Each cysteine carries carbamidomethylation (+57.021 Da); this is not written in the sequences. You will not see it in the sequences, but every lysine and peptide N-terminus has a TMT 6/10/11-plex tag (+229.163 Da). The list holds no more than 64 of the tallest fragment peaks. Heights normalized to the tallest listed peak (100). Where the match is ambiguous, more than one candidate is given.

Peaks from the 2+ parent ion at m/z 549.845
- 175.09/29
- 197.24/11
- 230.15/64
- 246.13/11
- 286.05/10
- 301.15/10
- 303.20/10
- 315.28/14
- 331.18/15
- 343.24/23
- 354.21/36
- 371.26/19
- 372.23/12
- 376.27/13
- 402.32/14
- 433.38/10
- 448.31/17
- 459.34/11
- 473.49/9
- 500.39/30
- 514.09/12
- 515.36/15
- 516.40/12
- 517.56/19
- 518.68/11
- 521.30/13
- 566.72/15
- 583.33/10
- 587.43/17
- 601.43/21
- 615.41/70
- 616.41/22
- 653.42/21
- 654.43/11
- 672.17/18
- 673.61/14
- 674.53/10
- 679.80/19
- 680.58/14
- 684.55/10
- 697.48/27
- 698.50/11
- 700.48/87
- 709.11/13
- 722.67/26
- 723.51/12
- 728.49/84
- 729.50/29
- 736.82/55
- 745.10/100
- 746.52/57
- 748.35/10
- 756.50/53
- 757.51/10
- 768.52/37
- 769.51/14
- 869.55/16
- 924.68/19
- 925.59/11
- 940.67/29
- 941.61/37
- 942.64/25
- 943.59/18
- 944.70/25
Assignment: TAGGVIPVR [0.99]
Measured neutral mass: 1097.675 Da
Order not fixed by the main ion series: P7-V8
Fragment ions:
- 175.09/29 = y1
- 197.24/11 = ?
- 230.15/64 = ?
- 246.13/11 = ?
- 286.05/10 = ?
- 301.15/10 = ?
- 303.20/10 = a1
- 315.28/14 = ?
- 331.18/15 = b1
- 343.24/23 = ?
- 354.21/36 = y3-NH3
- 371.26/19 = y3
- 372.23/12 = ?
- 376.27/13 = ?
- 402.32/14 = b2
- 433.38/10 = ?
- 448.31/17 = ?
- 459.34/11 = b3
- 473.49/9 = ?
- 500.39/30 = ?
- 514.09/12 = ?
- 515.36/15 = ?
- 516.40/12 = ?
- 517.56/19 = ?
- 518.68/11 = ?
- 521.30/13 = ?
- 566.72/15 = ?
- 583.33/10 = y5
- 587.43/17 = ?
- 601.43/21 = ?
- 615.41/70 = b5
- 616.41/22 = b5 M+1
- 653.42/21 = ?
- 654.43/11 = ?
- 672.17/18 = ?
- 673.61/14 = ?
- 674.53/10 = ?
- 679.80/19 = ?
- 680.58/14 = ?
- 684.55/10 = ?
- 697.48/27 = y7
- 698.50/11 = y7 M+1
- 700.48/87 = ?
- 709.11/13 = ?
- 722.67/26 = ?
- 723.51/12 = ?
- 728.49/84 = b6
- 729.50/29 = b6 M+1
- 736.82/55 = ?
- 745.10/100 = ?
- 746.52/57 = ?
- 748.35/10 = ?
- 756.50/53 = ?
- 757.51/10 = ?
- 768.52/37 = y8
- 769.51/14 = y8 M+1
- 869.55/16 = ?
- 924.68/19 = b8
- 925.59/11 = b8 M+1
- 940.67/29 = ?
- 941.61/37 = ?
- 942.64/25 = ?
- 943.59/18 = ?
- 944.70/25 = ?

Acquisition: The material is from Pelagomonas calceolata. Cell pellets lysed, proteins reduced, alkylated, trypsin digested, C18 desalted, TMT10plex labelled with pooled reference channels, five sets fractionated by high-pH C18 and analysed on an LTQ Orbitrap Velos. Conditions of this sample: strain: CCMP1756; material: cells; medium: Aquil synthetic seawater; mixed conditions: iron replete, deplete and resupply at high and low light, day and night, plus pooled reference; fraction: 10. Digestion of the proteins employed trypsin. The instrument in this experiment was LTQ Orbitrap Velos; ions were fragmented by CID. The fragment scans are low resolution (about ±0.5 m/z).